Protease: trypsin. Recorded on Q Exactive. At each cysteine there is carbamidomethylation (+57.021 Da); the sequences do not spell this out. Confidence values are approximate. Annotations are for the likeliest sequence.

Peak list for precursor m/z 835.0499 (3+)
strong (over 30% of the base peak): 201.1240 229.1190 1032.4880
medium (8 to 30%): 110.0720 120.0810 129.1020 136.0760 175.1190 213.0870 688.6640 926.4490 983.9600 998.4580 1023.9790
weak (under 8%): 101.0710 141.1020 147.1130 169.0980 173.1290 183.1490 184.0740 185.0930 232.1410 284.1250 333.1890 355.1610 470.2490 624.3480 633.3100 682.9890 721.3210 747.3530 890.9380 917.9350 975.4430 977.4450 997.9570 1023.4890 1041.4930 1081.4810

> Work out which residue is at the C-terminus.
The residue is arginine (R).

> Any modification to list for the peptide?
Yes. Present: phosphorylation on S11.

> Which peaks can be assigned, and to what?
| m/z | ion |
|---|---|
| 175.12 | y1 +R |
| 232.14 | y2 +G |
| 333.19 | y3 +T |
| 470.25 | y4 +H |
| 633.31 | y5 +Y |
| 747.35 | y6 +N |
| 977.45 | y8 +TE |
| 975.44 | y16++ |
| 1081.48 | y18++ +PD |
| 721.32 | y18+++ |
| 229.12 | b2 +DI |
| 890.94 | y15-H3PO4++ |
| 926.45 | y16-H3PO4++ |
| 983.96 | y17-H3PO4++ |
| 1032.49 | y18-H3PO4++ |
| 201.12 | a2 |
| 185.09 | internal PD-CO |
| 213.09 | internal PD |
| 284.13 | internal PDA |
| 355.16 | internal PDAA |
| 624.35 | internal PDAAIR |
| 101.07 | immonium Q |
| 110.07 | immonium H |
| 136.08 | immonium Y |

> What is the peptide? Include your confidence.
DIIPDAAIRHS(ph)QETENYHTGR, 95%